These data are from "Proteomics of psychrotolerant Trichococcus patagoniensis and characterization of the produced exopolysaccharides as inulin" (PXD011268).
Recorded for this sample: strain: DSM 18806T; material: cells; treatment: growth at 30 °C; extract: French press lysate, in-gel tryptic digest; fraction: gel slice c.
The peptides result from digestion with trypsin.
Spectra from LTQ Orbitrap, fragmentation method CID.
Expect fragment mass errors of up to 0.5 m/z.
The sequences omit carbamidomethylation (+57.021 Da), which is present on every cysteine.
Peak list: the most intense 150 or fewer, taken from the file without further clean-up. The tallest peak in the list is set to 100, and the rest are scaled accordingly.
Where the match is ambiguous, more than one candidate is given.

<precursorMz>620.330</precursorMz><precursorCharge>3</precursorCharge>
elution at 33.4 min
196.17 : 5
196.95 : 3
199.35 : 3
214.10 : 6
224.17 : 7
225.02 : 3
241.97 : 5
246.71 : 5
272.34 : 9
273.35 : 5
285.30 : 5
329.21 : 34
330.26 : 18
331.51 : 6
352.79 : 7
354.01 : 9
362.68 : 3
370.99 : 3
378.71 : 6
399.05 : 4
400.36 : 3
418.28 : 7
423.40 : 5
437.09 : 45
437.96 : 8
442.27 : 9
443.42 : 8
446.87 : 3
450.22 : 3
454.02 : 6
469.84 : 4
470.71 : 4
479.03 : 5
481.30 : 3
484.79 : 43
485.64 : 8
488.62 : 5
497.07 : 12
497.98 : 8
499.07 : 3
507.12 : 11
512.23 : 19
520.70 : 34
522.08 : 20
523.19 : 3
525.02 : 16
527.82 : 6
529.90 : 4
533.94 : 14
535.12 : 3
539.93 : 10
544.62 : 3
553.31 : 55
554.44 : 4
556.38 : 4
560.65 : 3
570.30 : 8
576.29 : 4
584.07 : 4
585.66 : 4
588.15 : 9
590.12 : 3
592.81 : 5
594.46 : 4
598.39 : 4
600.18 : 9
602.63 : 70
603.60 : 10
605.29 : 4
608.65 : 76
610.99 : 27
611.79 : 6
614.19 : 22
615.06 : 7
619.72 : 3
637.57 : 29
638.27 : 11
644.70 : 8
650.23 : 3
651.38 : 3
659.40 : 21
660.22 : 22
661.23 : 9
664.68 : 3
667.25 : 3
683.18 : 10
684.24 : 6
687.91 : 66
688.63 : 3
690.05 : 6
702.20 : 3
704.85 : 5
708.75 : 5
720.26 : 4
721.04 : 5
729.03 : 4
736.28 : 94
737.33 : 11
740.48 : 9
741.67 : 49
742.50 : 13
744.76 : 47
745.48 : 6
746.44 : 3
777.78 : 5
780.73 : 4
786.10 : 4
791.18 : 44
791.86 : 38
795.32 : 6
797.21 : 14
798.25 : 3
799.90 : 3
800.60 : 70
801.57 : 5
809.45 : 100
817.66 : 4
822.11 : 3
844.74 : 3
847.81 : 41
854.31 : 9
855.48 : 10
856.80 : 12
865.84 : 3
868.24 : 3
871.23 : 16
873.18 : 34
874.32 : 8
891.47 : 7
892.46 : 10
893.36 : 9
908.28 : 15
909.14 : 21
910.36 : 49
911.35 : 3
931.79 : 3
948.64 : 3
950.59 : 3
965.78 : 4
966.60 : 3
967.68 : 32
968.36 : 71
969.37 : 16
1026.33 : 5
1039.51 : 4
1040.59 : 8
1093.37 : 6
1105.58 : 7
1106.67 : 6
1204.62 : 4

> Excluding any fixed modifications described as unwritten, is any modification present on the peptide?
None.

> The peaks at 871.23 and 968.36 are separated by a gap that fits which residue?
For a gap of 97.13, the match is proline (P), with residue mass 97.05.

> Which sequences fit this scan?
QIENGLVHPAYDYVLK (confidence 0.99)

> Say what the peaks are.
m/z 871.23: y7
m/z 968.36: y8
m/z 484.79: y8^2
m/z 1105.58: y9
m/z 553.31: y9^2
m/z 659.40: y11^2
m/z 687.91: y12^2
m/z 744.76: y13^2
m/z 497.07: y13^3
m/z 809.45: y14^2
m/z 891.47: b8
m/z 638.27: b6-NH3
m/z 800.60: b14^2 or y6
m/z 969.37: y8 isotope
m/z 1106.67: y9 isotope

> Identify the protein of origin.
Glycine--tRNA ligase alpha subunit (glyQ, A0A2T5IKB3), residues 227 to 242.